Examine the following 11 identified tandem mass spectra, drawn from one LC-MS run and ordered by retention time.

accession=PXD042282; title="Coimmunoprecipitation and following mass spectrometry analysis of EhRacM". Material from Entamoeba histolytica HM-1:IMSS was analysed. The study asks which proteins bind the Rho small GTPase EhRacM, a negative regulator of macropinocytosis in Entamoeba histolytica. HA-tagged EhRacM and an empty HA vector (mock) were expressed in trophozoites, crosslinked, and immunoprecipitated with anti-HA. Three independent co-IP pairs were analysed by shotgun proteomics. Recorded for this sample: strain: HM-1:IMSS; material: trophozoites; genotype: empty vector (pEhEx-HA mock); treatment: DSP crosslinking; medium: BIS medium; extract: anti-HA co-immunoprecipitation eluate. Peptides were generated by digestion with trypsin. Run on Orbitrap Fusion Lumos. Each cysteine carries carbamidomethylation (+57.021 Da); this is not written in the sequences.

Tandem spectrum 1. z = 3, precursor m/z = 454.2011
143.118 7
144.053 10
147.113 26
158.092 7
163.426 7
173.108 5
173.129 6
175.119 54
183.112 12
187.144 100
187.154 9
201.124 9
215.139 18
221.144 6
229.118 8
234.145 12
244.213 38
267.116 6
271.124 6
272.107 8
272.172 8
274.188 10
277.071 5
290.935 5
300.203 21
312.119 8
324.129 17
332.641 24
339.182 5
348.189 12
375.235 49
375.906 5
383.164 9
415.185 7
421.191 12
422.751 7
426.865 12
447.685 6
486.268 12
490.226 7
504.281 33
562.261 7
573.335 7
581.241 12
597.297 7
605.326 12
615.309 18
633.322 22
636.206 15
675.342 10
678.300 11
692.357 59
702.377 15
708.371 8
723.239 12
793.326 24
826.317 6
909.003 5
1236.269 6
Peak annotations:
mz,ion
175.119,y1
375.235,y3
504.281,y4
633.322,y5
615.309,y5-H2O
581.241,b4
486.268,y4-H2O
274.188,y2
272.107,b2-NH3
158.092,y1-NH3
271.124,b2-H2O
Proposed sequence: CKYEM[Oxidation]EETVR
Match probability: 0.99
Other possibilities: none close
Order not shown by the fragments: C1-E4

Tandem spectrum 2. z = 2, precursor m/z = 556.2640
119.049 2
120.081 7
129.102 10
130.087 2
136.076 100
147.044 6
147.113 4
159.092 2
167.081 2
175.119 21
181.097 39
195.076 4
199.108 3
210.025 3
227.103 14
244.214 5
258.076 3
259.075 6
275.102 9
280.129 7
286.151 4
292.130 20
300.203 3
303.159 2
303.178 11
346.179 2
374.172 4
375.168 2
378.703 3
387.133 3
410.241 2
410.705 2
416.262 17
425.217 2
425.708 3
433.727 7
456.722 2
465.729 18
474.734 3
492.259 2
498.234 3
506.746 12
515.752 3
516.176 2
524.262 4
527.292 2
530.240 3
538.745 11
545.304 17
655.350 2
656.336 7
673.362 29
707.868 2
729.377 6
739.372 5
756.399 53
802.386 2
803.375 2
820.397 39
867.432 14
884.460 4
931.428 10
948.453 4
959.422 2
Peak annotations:
mz,ion
136.076,immonium Y
756.399,y6-CH4SO
820.397,y6
673.362,y5
175.119,y1
292.130,b2
465.729,y7-H2O 2+
545.304,y4
416.262,y3
303.178,y2
931.428,y7-NH3
275.102,b2-NH3
656.336,y5-NH3
884.460,y7-CH4SO
948.453,y7
286.151,y2-NH3
524.262,precursor-CH4SO 2+
474.734,y7 2+
378.703,y6-CH4SO 2+
655.350,y5-H2O
375.168,b3-CH4SO
527.292,y4-H2O
803.375,y6-NH3
410.705,y6 2+
802.386,y6-H2O
Proposed sequence: YQM[Oxidation]QELQR
Match probability: 0.99
Other possibilities: none close
Order not shown by the fragments: none

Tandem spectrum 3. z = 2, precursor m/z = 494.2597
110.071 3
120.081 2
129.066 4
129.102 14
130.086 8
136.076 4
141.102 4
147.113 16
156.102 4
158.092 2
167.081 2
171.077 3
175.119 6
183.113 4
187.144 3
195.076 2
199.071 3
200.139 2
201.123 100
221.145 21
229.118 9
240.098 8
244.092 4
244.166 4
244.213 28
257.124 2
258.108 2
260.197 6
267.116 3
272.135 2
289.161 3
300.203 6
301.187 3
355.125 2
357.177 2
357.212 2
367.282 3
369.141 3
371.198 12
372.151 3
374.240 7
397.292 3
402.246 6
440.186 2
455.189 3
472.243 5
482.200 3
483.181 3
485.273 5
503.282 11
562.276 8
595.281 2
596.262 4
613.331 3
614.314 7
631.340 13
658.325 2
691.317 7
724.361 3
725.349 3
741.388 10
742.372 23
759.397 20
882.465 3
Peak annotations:
mz,ion
201.123,a2
742.372,y6-NH3
759.397,y6
147.113,y1
129.102,y1-H2O
631.340,y5
371.198,y6-H2O 2+
503.282,y4
741.388,y6-H2O
229.118,b2
130.086,y1-NH3
240.098,internal-QE-H2O
374.240,y3
614.314,y5-NH3
260.197,y2
485.273,y4-H2O
244.092,internal-EN
596.262,b5-H2O
613.331,y5-H2O
372.151,internal-QEN
357.212,y3-NH3
357.177,b3
257.124,internal-QQ
258.108,internal-QE
Proposed sequence: DIQQENIK
Match probability: 0.99
Other possibilities: none close
Order not shown by the fragments: D1-I2

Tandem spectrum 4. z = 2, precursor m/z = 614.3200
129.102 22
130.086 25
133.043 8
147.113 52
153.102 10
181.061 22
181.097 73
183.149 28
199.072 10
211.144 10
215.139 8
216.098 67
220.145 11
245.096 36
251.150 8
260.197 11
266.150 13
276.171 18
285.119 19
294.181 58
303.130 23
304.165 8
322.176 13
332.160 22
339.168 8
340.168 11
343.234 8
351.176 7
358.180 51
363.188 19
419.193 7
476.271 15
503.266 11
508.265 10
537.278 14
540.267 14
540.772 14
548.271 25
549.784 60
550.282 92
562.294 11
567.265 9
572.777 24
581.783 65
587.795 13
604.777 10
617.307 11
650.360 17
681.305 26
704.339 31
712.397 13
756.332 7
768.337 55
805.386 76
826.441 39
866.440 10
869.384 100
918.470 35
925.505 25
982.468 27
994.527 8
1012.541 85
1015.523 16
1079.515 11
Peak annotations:
mz,ion
1012.541,y9
216.098,b2
147.113,y1
826.441,y7
130.086,y1-NH3
925.505,y8
303.130,b3
129.102,y1-H2O
363.188,y3
285.119,b3-H2O
476.271,y4
712.397,y6
562.294,y10-NH3 2+
199.072,b2-NH3
994.527,y9-H2O
351.176,internal-NVH
Proposed sequence: SQSVNVHLSEK
Match probability: 0.99
Other possibilities: none close
Order not shown by the fragments: S1-Q2, V6-H7, S9-E10
Probably mixed in: M[Oxidation]PITSNCM[Oxidation]IK [z=2] - b2 245.096, y2 260.197, b3 358.180, y4 567.265, y5 681.305, y6 768.337, y7 869.384, y8 982.468, y9 1079.515

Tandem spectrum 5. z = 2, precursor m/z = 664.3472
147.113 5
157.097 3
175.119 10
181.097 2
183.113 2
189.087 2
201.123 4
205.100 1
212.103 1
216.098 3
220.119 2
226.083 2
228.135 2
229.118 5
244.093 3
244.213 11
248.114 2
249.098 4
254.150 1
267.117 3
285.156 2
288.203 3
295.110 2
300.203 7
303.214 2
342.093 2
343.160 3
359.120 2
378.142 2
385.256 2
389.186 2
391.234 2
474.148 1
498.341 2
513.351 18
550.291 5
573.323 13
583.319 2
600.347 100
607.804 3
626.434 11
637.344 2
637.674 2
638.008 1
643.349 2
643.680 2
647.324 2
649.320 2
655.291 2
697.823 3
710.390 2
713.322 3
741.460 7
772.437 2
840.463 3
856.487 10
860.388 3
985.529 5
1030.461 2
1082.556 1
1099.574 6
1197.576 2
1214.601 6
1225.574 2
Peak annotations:
mz,ion
513.351,y4
626.434,y5
856.487,y7
741.460,y6
1099.574,y9
1214.601,y10
985.529,y8
550.291,y9 2+
147.113,y1
229.118,b2
201.123,a2
607.804,y10 2+
343.160,b3
1197.576,y10-NH3
359.120,internal-DNE
303.214,y2
474.148,internal-DNED
1082.556,y9-NH3
Proposed sequence: LDNEDDLPLRK
Match probability: 0.99
Other possibilities: none close
Order not shown by the fragments: P8-L9

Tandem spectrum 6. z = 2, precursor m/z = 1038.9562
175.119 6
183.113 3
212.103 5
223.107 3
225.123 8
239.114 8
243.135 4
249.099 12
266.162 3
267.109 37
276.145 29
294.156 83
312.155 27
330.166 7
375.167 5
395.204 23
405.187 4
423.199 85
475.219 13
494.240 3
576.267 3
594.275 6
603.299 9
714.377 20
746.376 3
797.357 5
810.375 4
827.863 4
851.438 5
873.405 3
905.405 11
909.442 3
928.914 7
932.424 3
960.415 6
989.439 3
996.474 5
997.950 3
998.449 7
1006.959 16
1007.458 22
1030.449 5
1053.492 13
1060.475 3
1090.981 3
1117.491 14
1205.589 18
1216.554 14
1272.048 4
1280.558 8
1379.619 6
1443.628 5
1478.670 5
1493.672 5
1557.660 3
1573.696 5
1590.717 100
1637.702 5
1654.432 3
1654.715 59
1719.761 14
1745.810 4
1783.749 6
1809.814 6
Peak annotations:
mz,ion
1590.717,y14-CH4SO
423.199,b4
294.156,b3
1654.715,b15
267.109,internal-HE
276.145,b3-H2O
395.204,a4
1007.458,precursor-CH4SO 2+ 13C
1006.959,precursor-CH4SO 2+
1117.491,y10
1719.761,y15-CH4SO
1216.554,y11-CH4SO
1053.492,y10-CH4SO
249.099,internal-HE-H2O
239.114,internal-HE-CO
1280.558,y11
1783.749,y15
1379.619,y12-CH4SO
960.415,b8
175.119,y1
1637.702,b15-NH3
212.103,internal-PN
1493.672,y13-CH4SO
797.357,b7
1443.628,y12
996.474,y9-CH4SO
1030.449,precursor-NH3 2+
375.167,internal-PNY
405.187,b4-H2O
827.863,b15 2+
810.375,y7
909.442,y8-CH4SO
1557.660,y13
932.424,a8
746.376,y7-CH4SO
1060.475,y9
494.240,y4
266.162,a3
Proposed sequence: GVHEPNYYGSYTQSATM[Oxidation]R
Match probability: 0.99
Other possibilities: none close
Order not shown by the fragments: G1-H3, S10-Y11, T12-S14, T16-M17

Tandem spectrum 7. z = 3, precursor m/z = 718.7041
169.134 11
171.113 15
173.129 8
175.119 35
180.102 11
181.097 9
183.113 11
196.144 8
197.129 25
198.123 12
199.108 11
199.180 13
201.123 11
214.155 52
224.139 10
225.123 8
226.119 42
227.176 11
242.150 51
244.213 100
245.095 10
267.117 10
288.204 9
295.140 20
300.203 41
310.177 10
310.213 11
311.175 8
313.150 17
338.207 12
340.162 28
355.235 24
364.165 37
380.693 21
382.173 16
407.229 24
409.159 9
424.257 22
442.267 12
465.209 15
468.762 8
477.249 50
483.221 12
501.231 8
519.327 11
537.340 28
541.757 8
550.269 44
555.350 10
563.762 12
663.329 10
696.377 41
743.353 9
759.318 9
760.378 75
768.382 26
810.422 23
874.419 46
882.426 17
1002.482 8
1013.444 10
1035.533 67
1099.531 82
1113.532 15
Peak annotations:
mz,ion
1099.531,y9
760.378,y6
1035.533,y9-CH4SO
214.155,a2
242.150,b2
874.419,y7
550.269,y9 2+
696.377,y6-CH4SO
175.119,y1
537.340,b5-H2O
340.162,internal-PQN
355.235,b3
810.422,y7-CH4SO
424.257,b4-H2O
380.693,y6 2+
295.140,internal-PTN-H2O
313.150,internal-PTN
338.207,b3-NH3
442.267,b4
663.329,y5
224.139,b2-H2O
555.350,b5
743.353,y6-NH3
541.757,y9-NH3 2+
501.231,internal-PTNST
225.123,b2-NH3
1002.482,y8
Proposed sequence: QIISLPTNSTPQNPNQM[Oxidation]VR
Match probability: 0.99
Other possibilities: none close
Order not shown by the fragments: Q1-I2, P6-T10, N15-V18

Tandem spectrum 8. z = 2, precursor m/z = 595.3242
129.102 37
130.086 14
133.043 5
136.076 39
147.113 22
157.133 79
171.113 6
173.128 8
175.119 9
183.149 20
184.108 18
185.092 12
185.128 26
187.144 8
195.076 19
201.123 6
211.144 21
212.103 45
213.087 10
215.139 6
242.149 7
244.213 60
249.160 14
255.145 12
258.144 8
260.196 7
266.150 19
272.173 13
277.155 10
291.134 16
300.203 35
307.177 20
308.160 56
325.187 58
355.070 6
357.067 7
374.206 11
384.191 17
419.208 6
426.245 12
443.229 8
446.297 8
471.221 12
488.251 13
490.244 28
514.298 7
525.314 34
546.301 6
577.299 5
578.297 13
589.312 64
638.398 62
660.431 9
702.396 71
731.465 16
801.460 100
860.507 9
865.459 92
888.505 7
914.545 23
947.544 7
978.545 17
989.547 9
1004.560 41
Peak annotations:
mz,ion
801.460,y7-CH4SO
865.459,y7
702.396,y6
589.312,y5
638.398,y6-CH4SO
325.187,b3
308.160,b3-NH3
212.103,b2
136.076,immonium Y
525.314,y5-CH4SO
490.244,y4
914.545,y8-CH4SO
211.144,internal-PL
183.149,internal-PL-CO
307.177,b3-H2O
195.076,b2-NH3
184.108,a2
978.545,y8
249.160,internal-LY-CO
272.173,y2
488.251,b4
426.245,y4-CH4SO
255.145,y2-NH3
471.221,b4-NH3
374.206,internal-PLY
277.155,internal-LY
175.119,y1
419.208,y3
171.113,internal-VA
Proposed sequence: NPLYIVAM[Oxidation]PR
Match probability: 0.99
Other possibilities: none close
Order not shown by the fragments: N1-P2
Probably mixed in: ALGSEATLSVIK [z=2] - y1 147.113, b2 185.128, b3 242.149, y2 260.196, y4 446.297, y6 660.431, y7 731.465, y8 860.507, y9 947.544, y10 1004.560

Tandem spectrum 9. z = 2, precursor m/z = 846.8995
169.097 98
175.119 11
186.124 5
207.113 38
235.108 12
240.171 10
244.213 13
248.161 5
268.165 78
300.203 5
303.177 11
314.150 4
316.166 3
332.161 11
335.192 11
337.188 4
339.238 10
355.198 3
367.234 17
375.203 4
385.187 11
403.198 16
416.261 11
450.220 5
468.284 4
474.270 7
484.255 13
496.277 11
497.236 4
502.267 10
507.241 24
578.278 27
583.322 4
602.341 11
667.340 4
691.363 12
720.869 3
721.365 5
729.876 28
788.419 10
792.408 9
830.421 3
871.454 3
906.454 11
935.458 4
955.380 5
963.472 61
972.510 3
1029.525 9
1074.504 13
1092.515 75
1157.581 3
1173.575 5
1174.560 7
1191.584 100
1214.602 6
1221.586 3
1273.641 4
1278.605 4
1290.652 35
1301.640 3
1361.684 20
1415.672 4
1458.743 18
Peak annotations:
mz,ion
303.177,y2
602.341,y4
416.261,y3
175.119,y1
788.419,y5
1029.525,y8-CH4SO
1214.602,y10-CH4SO
186.124,a3
1278.605,y10
935.458,y6
1415.672,y13-CH4SO
1301.640,y11-CH4SO
871.454,y6-CH4SO
1157.581,y9-CH4SO
972.510,y7-CH4SO
1221.586,y9
Proposed sequence: AAAGGSGQGTM[Oxidation]WWIQR
Match probability: 0.90
Other possibilities: none close
Order not shown by the fragments: A1-S6, Q8-T10
Probably mixed in: SFPAVVEGNTLAGDSTK [z=2] - b2 235.108, y2 248.161, b3 332.161, y3 335.192, b4 403.198, y4 450.220, b5 502.267, y5 507.241, y6 578.278, y7 691.363, y8 792.408, y9 906.454, y10 963.472, y11 1092.515, y12 1191.584, y13 1290.652, y14 1361.684, y15 1458.743

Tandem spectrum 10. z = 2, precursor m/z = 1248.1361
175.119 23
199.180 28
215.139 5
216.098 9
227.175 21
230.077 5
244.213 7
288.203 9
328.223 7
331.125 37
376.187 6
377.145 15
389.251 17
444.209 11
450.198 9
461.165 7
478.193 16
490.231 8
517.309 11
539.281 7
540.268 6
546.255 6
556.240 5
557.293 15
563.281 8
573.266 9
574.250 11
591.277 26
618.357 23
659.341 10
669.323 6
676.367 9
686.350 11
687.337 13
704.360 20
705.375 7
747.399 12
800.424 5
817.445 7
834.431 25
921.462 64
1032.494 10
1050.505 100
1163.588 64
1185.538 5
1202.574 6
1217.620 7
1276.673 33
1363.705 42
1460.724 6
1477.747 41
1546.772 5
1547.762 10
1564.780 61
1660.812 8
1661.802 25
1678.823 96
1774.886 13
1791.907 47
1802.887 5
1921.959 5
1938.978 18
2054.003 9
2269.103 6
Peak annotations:
mz,ion
1050.505,y9
1678.823,y15
921.462,y8
1163.588,y10
1564.780,y14
1791.907,y16
1363.705,y12
1477.747,y13
331.125,internal-TND
1276.673,y11
199.180,a2
834.431,y7
1661.802,y15-NH3
618.357,y5
175.119,y1
227.175,b2
704.360,b6
1938.978,y17
389.251,y3
478.193,internal-TNDF
557.293,b5
377.145,internal-NDF
687.337,b6-NH3
1774.886,y16-NH3
747.399,y6
517.309,y4
686.350,b6-H2O
444.209,internal-ITND
1032.494,y9-H2O
1547.762,y14-NH3
216.098,internal-TN
2054.003,y18
288.203,y2
676.367,a6
1660.812,y15-H2O
490.231,internal-NDFL
539.281,b5-H2O
328.223,b3
817.445,b7
1202.574,b11-NH3
1460.724,y13-NH3
540.268,b5-NH3
376.187,internal-DFL
2269.103,y20
230.077,internal-ND
215.139,internal-IT
1546.772,y14-H2O
800.424,b7-NH3
1921.959,y17-NH3
Proposed sequence: IITNDFLNSNSLIESSETQTLR
Match probability: 0.99
Other possibilities: none close
Order not shown by the fragments: none

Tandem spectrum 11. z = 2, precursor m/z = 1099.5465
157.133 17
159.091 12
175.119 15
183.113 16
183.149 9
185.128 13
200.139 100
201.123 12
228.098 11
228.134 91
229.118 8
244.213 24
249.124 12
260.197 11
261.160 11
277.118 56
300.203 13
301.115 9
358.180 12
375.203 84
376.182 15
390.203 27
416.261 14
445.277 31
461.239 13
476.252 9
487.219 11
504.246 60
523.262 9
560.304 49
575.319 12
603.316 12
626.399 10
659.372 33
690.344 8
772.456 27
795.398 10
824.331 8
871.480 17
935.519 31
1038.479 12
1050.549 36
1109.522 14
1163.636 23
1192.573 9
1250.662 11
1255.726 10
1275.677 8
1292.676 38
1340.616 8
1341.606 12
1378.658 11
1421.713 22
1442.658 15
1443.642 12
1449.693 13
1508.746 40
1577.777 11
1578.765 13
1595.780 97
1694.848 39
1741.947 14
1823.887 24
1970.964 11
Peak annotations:
mz,ion
200.139,a2
1595.780,y14
228.134,b2
375.203,b3
504.246,b4
277.118,internal-FE
560.304,y5
1508.746,y13
1694.848,y15
1292.676,y11
1050.549,y9
659.372,y6
445.277,y4
935.519,y8
772.456,y7
390.203,internal-LFE
1823.887,y16
1163.636,y10
1421.713,y12
157.133,internal-AL-CO
1578.765,y14-NH3
185.128,internal-AL
201.123,internal-EV-CO
575.319,a5
249.124,internal-FE-CO
603.316,b5
358.180,b3-NH3
1577.777,y14-H2O
260.197,y2
1970.964,y17
261.160,internal-LF
487.219,b4-NH3
476.252,a4
301.115,internal-DNA
690.344,b6
229.118,internal-EV
Proposed sequence: NLFEVSSEELDYLVDNALK
Match probability: 0.99
Other possibilities: none close
Order not shown by the fragments: N1-L2, N16-A17, L18-K19